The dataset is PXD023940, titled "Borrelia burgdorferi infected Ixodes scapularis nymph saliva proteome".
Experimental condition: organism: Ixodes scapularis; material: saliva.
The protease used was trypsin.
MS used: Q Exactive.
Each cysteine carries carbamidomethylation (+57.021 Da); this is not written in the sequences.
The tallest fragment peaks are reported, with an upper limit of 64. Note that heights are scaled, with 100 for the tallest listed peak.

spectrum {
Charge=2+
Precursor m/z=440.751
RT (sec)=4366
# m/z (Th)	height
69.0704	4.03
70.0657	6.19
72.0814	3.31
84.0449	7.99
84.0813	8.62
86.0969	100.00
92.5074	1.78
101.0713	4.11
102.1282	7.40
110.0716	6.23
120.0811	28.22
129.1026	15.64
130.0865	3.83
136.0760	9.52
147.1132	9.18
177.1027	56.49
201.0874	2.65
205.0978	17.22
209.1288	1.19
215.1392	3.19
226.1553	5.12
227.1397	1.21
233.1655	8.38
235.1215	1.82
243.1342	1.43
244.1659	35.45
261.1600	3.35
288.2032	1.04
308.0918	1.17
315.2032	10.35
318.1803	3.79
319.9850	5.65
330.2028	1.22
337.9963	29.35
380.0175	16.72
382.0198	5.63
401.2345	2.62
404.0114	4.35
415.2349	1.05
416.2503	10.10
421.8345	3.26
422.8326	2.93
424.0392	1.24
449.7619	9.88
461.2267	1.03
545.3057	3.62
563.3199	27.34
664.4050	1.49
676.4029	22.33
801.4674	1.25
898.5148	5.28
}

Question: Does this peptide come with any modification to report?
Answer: No modifications to list.

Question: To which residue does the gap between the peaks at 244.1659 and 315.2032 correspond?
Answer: The spacing of 71.0373 matches alanine (A), whose residue mass is 71.0371.

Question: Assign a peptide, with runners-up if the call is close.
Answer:
1. GFIFTAPK (secure)

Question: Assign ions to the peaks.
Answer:
- 70.0657: Imm-P
- 84.0813: Imm-K-NH3
- 86.0969: Imm-L/I
- 120.0811: Imm-F
- 129.1026: y(1)-H2O
- 130.0865: y(1)-NH3
- 147.1132: y(1)
- 177.1027: a(2)
- 205.0978: b(2)
- 226.1553: y(2)-H2O
- 227.1397: y(2)-NH3
- 233.1655: int. FI-CO
- 244.1659: y(2)
- 261.1600: int. FI
- 315.2032: y(3)
- 318.1803: b(3)
- 416.2503: y(4)
- 545.3057: y(5)-H2O
- 563.3199: y(5)
- 676.4029: y(6)

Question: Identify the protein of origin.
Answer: TEP1-F (A0A4D5RH81, Ixodes scapularis), residues 21 to 28.

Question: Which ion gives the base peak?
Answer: m/z 86.0969 is due to Imm-L/I, that is, the immonium ion of leucine or isoleucine.